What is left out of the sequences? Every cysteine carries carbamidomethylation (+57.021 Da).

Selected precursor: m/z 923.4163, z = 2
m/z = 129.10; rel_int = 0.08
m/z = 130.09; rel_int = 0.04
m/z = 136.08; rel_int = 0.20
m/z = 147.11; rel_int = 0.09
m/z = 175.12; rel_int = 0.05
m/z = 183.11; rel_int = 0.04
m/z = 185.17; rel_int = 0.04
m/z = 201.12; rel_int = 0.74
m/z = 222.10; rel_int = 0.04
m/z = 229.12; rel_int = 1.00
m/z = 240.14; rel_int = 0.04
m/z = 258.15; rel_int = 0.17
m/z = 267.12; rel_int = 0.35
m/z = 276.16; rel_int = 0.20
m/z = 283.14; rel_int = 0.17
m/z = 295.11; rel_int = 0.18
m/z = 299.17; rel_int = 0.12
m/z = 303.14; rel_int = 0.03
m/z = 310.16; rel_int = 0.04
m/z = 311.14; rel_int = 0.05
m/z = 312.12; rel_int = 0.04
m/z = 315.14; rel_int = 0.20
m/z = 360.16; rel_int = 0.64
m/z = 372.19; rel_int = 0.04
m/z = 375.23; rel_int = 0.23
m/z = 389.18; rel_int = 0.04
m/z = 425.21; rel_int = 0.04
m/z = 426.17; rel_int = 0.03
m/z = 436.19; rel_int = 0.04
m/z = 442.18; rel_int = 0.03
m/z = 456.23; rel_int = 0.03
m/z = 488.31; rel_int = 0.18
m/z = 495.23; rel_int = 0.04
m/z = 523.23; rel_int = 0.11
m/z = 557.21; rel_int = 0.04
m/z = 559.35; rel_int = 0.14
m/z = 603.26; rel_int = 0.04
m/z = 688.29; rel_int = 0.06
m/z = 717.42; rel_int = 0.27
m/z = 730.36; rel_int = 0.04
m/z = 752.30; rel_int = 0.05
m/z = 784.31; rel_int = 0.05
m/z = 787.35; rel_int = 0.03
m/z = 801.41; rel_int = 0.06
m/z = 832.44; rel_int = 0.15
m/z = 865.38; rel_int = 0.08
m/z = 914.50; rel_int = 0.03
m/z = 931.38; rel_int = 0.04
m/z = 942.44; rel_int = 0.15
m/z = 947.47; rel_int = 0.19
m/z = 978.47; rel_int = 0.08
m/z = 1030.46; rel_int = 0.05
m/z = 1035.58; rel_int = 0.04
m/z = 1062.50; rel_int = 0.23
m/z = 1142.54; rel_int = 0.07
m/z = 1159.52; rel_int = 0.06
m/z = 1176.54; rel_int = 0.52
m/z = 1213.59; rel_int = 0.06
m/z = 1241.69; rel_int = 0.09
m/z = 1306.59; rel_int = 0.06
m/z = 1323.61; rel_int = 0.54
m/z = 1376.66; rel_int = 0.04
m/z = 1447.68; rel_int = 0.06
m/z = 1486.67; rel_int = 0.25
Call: DIMYFNDDDGTALVEK, probability 0.99
Mods: none | Formula: C80H120N18O30S | Theoretical neutral mass: 1844.8138 Da | Mass error: +2.3 ppm | Intensity explained: 77% | Bonds covered: 13 of 15 | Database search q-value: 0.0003 | Residues the ladder does not order: D1-I2, G10-T11
What each peak is:
- 129.10: y1-18
- 130.09: y1-17
- 136.08: Imm-Y
- 147.11: y1
- 201.12: a2
- 229.12: b2
- 258.15: y2-18
- 267.12: internal MY-28
- 276.16: y2
- 283.14: internal YF-28
- 295.11: internal MY
- 311.14: internal YF
- 360.16: b3
- 375.23: y3
- 442.18: internal MYF
- 488.31: y4
- 495.23: a4
- 523.23: b4
- 559.35: y5
- 717.42: y7
- 832.44: y8
- 947.47: y9
- 1062.50: y10
- 1159.52: y11-17
- 1176.54: y11
- 1306.59: y12-17
- 1323.61: y12
- 1486.67: y13

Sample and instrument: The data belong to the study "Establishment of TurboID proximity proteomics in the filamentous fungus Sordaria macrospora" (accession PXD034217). Biological source: Sordaria macrospora. Experimental condition: material: mycelium; medium: Sordaria Westergaard's medium with 50 nM biotin and 40 mg/L arginine; time: 4 days growth; treatment: biotin boost 10 µM, 30 min; extract: biotin affinity purification (Strep-Tactin). Digestion of the proteins employed trypsin. The peptides were measured on Q Exactive HF. The software merged each recognised isotope cluster into one peak at charge 1.